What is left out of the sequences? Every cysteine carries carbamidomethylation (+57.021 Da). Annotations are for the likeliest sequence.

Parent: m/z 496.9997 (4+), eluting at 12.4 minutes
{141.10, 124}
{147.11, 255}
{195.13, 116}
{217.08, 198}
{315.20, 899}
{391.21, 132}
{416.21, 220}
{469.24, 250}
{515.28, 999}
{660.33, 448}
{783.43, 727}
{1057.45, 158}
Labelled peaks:
147.11  y1
315.20  y3
783.43  y8
416.21  b4
515.28  b5
217.08  internal DT
469.24  internal PGKAD
Sequences that fit: {"KGTEVVDTDEQPGKADPAK": "probable"}
Elemental formula: C83H137N23O33 | Calculated monoisotopic mass: 1983.9749 Da | Share of listed intensity explained: 78% | Protein's organism: Caulobacter vibrioides | Observed mass: 1983.970 Da | Order not fixed by the main ion series: K1-E4, V6-Q11, P12-D16, P17-A18

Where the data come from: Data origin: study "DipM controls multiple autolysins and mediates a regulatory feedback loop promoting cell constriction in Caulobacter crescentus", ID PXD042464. The sample comes from Caulobacter vibrioides. Experimental condition: strain: NA1000 derivative; material: cells; extract: anti-FLAG co-immunoprecipitation after formaldehyde crosslinking. Digestion protease: trypsin. Instrument: Q Exactive Plus (fragmentation by HCD).